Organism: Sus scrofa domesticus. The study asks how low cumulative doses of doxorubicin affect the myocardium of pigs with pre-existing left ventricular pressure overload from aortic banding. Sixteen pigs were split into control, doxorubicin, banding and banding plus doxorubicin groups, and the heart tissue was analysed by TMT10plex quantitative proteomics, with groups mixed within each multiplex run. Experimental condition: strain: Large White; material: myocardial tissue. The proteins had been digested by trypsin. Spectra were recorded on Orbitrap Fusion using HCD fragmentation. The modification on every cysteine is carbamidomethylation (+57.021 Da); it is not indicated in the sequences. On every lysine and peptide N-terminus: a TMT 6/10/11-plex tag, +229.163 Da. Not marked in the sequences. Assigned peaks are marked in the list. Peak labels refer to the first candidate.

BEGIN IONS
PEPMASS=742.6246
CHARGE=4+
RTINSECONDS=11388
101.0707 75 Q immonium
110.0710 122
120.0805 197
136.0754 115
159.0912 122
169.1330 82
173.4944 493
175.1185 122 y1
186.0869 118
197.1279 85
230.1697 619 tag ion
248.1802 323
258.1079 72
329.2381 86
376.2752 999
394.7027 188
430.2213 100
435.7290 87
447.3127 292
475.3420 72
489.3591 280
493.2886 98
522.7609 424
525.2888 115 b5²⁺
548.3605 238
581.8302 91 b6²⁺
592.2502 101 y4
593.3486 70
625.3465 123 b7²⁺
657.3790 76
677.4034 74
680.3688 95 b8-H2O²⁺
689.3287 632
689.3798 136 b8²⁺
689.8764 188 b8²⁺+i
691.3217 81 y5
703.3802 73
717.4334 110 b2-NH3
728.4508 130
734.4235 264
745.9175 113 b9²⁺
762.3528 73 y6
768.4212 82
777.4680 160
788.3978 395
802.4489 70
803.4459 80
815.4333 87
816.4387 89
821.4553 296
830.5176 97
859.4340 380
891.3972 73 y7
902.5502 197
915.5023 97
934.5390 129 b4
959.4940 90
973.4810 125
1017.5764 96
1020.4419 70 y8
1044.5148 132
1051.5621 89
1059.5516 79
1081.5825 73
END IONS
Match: KM(+15.99)EADLSQLQTEVEEAVQECR
Posterior probability: 90%
Also possible: none
Chemical formula: C117[13C]8H209N31[15N]2O45S2
Intensity explained: 21%
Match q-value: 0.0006
Precursor neutral mass: 2966.469 Da
Residues whose order the peaks leave open: K1-A4, Q10-V13, Q18-C20
Apparently also in the isolation window: AEGSDVANAVLDGADCIM(+15.99)LSGETAK, 4+, precursor 742.87. Ions: y1 376.2752, y2 447.3127, y3 548.3605, y4 677.4034, b5 689.3287, y5 734.4235, b6 788.3978, y6 821.4553, b7 859.4340, b8 973.4810, b9 1044.5148, y8 1081.5825